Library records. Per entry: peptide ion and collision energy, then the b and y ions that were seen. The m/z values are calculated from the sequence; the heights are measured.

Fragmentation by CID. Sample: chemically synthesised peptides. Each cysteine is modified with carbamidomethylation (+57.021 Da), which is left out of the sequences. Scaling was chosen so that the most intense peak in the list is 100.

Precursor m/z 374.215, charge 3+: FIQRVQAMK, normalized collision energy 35
147.113	1	y1
175.099	1	y3²⁺
239.128	1	y4²⁺
261.160	9	b2
273.163	1	b4²⁺
278.153	1	y2
322.698	1	b5²⁺
349.190	2	y3
366.713	4	y6²⁺
386.727	1	b6²⁺
389.218	2	b3
422.245	6	b7²⁺
430.742	100	y7²⁺
477.249	1	y4
487.284	9	y8²⁺
487.766	5	b8²⁺
545.319	1	b4
576.317	1	y5
644.388	1	b5
732.419	1	y6
843.484	1	b7

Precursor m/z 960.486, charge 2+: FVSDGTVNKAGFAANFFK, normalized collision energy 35
294.181	4	y2
334.176	1	b3
441.250	7	y3
449.203	4	b4
506.225	1	b5
510.261	2	b10²⁺
550.798	4	y10²⁺
555.293	10	y4
607.272	5	b6
607.819	5	y11²⁺
612.306	2	b12²⁺
626.330	12	y5
647.825	5	b13²⁺
657.354	2	y12²⁺
683.344	4	b14²⁺
697.367	16	y6
706.341	3	b7
707.878	2	y13²⁺
736.388	100	y14²⁺
740.365	7	b15²⁺
793.902	7	y15²⁺
813.899	18	b16²⁺
820.384	6	b8
837.418	69	y16²⁺
844.435	12	y7
886.952	6	y17²⁺
887.433	11	b17²⁺
901.457	48	y8
948.479	11	b9
972.494	41	y9
1019.516	14	b10
1076.537	5	b11
1100.589	16	y10
1214.632	31	y11
1223.605	12	b12
1294.643	9	b13
1313.700	15	y12
1365.680	10	b14
1414.748	4	y13
1471.769	9	y14
1479.723	5	b15
1586.796	3	y15
1626.791	8	b16
1673.828	7	y16
1773.859	5	b17

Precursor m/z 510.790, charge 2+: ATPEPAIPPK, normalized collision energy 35
147.113	1	y1
173.092	2	b2
244.166	1	y2
263.173	1	y5²⁺
270.145	1	b3
341.218	8	y3
376.221	1	y7²⁺
399.187	1	b4
424.747	100	y8²⁺
454.302	1	y4
475.271	1	y9²⁺
496.240	1	b5
525.340	1	y5
567.277	1	b6
622.392	2	y6
680.361	7	b7
751.435	1	y7
777.414	1	b8
848.488	10	y8
874.467	1	b9

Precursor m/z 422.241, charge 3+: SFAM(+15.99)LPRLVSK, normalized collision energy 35
147.113	1	y1
167.110	1	y3²⁺
235.108	8	b2
301.703	1	y5²⁺
306.145	1	b3
333.213	1	y3
350.229	1	y6²⁺
406.771	1	y7²⁺
410.213	1	b7²⁺
446.297	1	y4
453.180	1	b4
466.755	1	b8²⁺
480.289	3	y8²⁺
515.807	100	y9²⁺
516.289	100	b9²⁺
559.805	1	b10²⁺
566.264	1	b5
589.342	4	y10²⁺
602.398	1	y5
663.317	1	b6
699.451	1	y6
812.535	1	y7
819.418	1	b7
932.502	1	b8

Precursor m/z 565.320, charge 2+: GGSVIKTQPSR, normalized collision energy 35
175.119	3	y1
202.082	3	b3
262.151	4	y2
301.151	17	b4
322.192	1	b7²⁺
359.204	34	y3
386.222	14	b8²⁺
414.235	12	b5
415.248	13	y7²⁺
434.748	1	b9²⁺
464.782	9	y8²⁺
478.264	1	b10²⁺
487.262	21	y4
508.298	12	y9²⁺
536.809	3	y10²⁺
542.330	5	b6
588.310	100	y5
643.377	10	b7
716.405	90	y6
771.436	12	b8
829.489	46	y7
868.489	2	b9
928.557	2	y8
955.521	3	b10
1015.589	1	y9
1072.611	1	y10

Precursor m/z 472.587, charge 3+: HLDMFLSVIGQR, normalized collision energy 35
152.092	1	y2²⁺
175.119	8	y1
237.145	5	y4²⁺
249.112	1	b4²⁺
251.150	1	b2
286.679	4	y5²⁺
303.178	5	y2
322.647	1	b5²⁺
330.195	8	y6²⁺
360.199	61	y3
366.177	1	b3
379.189	7	b6²⁺
386.737	3	y7²⁺
422.705	8	b7²⁺
473.283	1	y4
497.218	1	b4
528.781	100	b9²⁺
557.292	11	b10²⁺
572.352	5	y5
583.305	1	y10²⁺
621.321	2	b11²⁺
644.286	7	b5
659.383	9	y6
757.370	4	b6
772.468	1	y7
844.402	3	b7
943.471	10	b8

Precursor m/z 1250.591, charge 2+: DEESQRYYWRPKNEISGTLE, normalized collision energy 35
362.192	1	y3
374.119	1	b3
419.214	1	y4
461.151	1	b4
506.246	1	y5
544.285	1	y10²⁺
589.210	1	b5
619.330	1	y6
622.336	1	y11²⁺
707.313	2	b10²⁺
715.375	1	y12²⁺
745.311	6	b6
748.372	1	y7
755.839	1	b11²⁺
796.907	1	y13²⁺
819.887	7	b12²⁺
862.415	2	y8
876.908	5	b13²⁺
878.439	2	y14²⁺
908.374	3	b7
941.429	27	b14²⁺
956.489	7	y15²⁺
990.510	4	y9
997.971	7	b15²⁺
1020.518	5	y16²⁺
1041.487	8	b16²⁺
1064.035	63	y17²⁺
1069.998	10	b17²⁺
1071.438	8	b8
1087.563	18	y10
1120.522	14	b18²⁺
1128.556	76	y18²⁺
1177.064	26	b19²⁺
1193.077	100	y19²⁺
1243.664	1	y11
1257.517	7	b9
1413.618	9	b10
1429.743	7	y12
1510.671	1	b11
1592.807	7	y13
1638.766	1	b12
1752.809	1	b13
1755.870	9	y14
1881.851	1	b14
1911.971	1	y15

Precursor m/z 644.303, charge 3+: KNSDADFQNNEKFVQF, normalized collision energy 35
223.106	1	b4²⁺
243.145	1	b2
294.145	7	y2
316.138	3	b6²⁺
330.177	1	b3
393.213	1	y3
399.213	1	y6²⁺
445.204	2	b4
453.701	3	b8²⁺
456.235	1	y7²⁺
510.723	2	b9²⁺
513.256	3	y8²⁺
516.241	1	b5
540.282	2	y4
567.744	3	b10²⁺
577.285	1	y9²⁺
631.268	2	b6
632.265	9	b11²⁺
668.377	2	y5
696.313	4	b12²⁺
708.333	1	y11²⁺
743.852	1	y12²⁺
769.847	15	b13²⁺
778.337	1	b7
797.419	2	y6
801.365	1	y13²⁺
819.381	55	b14²⁺
883.411	100	b15²⁺
901.903	1	y15²⁺
906.395	2	b8
911.462	1	y7
1020.438	1	b9
1025.505	1	y8
1134.481	1	b10
1153.564	1	y9
1263.524	1	b11

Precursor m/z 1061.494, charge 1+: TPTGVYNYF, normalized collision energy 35
300.155	1	b3
329.150	4	y2
357.177	3	b4
443.193	3	y3
456.245	29	b5
606.256	10	y4
619.309	27	b6
705.324	5	y5
733.352	30	b7
762.346	8	y6
863.393	17	y7
896.415	100	b8
960.446	13	y8